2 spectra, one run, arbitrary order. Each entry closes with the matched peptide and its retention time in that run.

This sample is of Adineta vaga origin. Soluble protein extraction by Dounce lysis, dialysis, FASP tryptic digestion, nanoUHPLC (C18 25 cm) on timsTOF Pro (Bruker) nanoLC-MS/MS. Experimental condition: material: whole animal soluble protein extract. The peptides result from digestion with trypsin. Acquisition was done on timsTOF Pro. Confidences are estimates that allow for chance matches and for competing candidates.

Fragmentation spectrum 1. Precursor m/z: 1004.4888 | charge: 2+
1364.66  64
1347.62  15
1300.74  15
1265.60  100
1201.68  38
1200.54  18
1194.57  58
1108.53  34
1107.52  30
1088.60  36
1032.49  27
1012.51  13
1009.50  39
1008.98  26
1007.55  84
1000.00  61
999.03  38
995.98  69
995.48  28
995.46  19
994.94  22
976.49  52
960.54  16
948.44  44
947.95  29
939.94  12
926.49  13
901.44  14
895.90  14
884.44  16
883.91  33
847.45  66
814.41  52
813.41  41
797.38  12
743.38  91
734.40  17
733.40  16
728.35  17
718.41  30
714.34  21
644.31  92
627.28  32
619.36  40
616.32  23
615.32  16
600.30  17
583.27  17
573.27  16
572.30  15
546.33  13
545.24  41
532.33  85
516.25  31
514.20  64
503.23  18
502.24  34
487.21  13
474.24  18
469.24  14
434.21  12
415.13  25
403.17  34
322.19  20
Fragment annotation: 322.19 -> y2, 532.33 -> y4, 619.36 -> y5, 733.40 -> y6, 847.45 -> y7, 976.49 -> y8, 1107.52 -> y9, 1194.57 -> y10, 1265.60 -> y11, 1364.66 -> y12, 883.91 -> y16^2, 947.95 -> y17^2, 545.24 -> b5, 644.31 -> b6, 743.38 -> b7, 814.41 -> b8, 901.44 -> b9, 1032.49 -> b10, 1347.62 -> y12-NH3, 627.28 -> b6-NH3, 797.38 -> b8-NH3, 884.44 -> b9-NH3, 616.32 -> a6, 995.48 -> prec-H2O^2, 995.98 -> prec-NH3^2, 403.17 -> internal N(deam)GMV, 948.44 -> y17^2 iso1, 1108.53 -> y9 iso1
Possible identities: {"LQN(deam)GMVVASMENNSPIFR": "90%"}
RT (min): 74.0

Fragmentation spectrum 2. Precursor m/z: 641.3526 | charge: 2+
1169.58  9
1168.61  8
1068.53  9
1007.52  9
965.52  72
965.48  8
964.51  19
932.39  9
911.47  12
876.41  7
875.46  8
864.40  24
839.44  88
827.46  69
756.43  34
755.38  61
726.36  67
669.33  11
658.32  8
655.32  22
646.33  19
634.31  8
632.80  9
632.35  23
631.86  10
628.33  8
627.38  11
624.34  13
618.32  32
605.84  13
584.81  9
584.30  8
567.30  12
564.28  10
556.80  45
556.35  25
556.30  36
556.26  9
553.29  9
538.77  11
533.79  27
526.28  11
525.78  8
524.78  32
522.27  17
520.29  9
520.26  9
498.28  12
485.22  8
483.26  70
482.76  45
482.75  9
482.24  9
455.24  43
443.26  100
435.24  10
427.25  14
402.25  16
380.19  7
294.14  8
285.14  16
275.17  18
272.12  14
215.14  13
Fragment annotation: 275.17 -> y3, 443.26 -> y5, 556.35 -> y6, 627.38 -> y7, 756.43 -> y8, 827.46 -> y9, 964.51 -> y10, 482.76 -> y10^2, 556.30 -> y11^2, 605.84 -> y12^2, 455.24 -> b4, 526.28 -> b5, 655.32 -> b6, 726.36 -> b7, 839.44 -> b8, 1007.52 -> b10, 498.28 -> a5, 632.35 -> prec-H2O^2, 272.12 -> internal AEA, 285.14 -> internal FH, 556.80 -> y11^2 iso1
Possible identities: {"AVFHAEAIPAAGK": "99%"}
RT (min): 29.7